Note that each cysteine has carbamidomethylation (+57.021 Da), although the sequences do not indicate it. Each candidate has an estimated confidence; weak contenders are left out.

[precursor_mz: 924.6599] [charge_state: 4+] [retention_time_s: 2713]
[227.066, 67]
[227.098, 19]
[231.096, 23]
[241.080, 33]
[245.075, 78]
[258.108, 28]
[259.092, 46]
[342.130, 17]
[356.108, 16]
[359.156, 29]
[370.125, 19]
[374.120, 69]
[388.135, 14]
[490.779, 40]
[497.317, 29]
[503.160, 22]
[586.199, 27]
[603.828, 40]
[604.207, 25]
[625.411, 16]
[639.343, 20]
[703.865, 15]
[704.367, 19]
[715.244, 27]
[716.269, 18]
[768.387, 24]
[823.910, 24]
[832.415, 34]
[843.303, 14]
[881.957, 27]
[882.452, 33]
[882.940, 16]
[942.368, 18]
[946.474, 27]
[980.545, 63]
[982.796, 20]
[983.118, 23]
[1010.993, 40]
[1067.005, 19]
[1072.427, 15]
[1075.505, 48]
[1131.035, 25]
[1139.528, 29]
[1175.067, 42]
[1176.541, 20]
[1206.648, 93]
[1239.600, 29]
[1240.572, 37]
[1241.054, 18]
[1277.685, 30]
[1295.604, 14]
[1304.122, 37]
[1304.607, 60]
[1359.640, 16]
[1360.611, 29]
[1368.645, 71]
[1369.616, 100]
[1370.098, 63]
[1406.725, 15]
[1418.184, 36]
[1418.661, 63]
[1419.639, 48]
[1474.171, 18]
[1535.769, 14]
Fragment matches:
227.066  b2-H2O
231.096  internal-ET
241.080  internal-EE-H2O
245.075  b2
258.108  internal-EQ
259.092  internal-EE
356.108  b3-H2O
359.156  internal-TEQ
370.125  internal-EEE-H2O
374.120  b3
388.135  internal-EEE
490.779  y8^2
497.317  y4
503.160  b4
586.199  b5-H2O
603.828  y10^2
604.207  b5
625.411  y5
639.343  y11^2
703.865  y12^2
704.367  y12^2 isotope
715.244  b6-H2O
768.387  y13^2
823.910  y14-NH3^2
832.415  y14^2
843.303  b7-H2O
881.957  y15^2
882.452  y15^2 isotope
942.368  b8-H2O
946.474  y16^2
980.545  y8
1010.993  y17^2
1067.005  y18-NH3^2
1075.505  y18^2
1131.035  y19-NH3^2
1139.528  y19^2
1175.067  y20^2
1206.648  y10
1239.600  y21^2
1277.685  y11
1295.604  y22-NH3^2
1304.122  y22^2
1359.640  y23-H2O^2
1368.645  y23^2
1406.725  y12
1418.184  y24^2
1535.769  y13
Ranking:
- [+42.0106]-SDEETEQVEEEAQEEEVQEEAPEPEEKPRPK: very high, 99%
Elemental formula: C152H235N39O68; Error: -0.7 ppm; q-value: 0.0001; Organism: Mus musculus; Order taken from the database: S1-D2, E6-Q7, P22-E23, P24-E26, P28-K31

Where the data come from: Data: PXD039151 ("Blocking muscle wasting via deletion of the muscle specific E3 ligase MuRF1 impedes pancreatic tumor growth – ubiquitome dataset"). Sampled organism(s): Mus musculus. Sample details: material: tibialis anterior muscle (pooled); extract: diGly (K-ε-GG) ubiquitin remnant peptide enrichment. Peptides were produced with trypsin as the protease. Tandem mass spectra were obtained on Orbitrap Fusion Lumos by means of HCD fragmentation.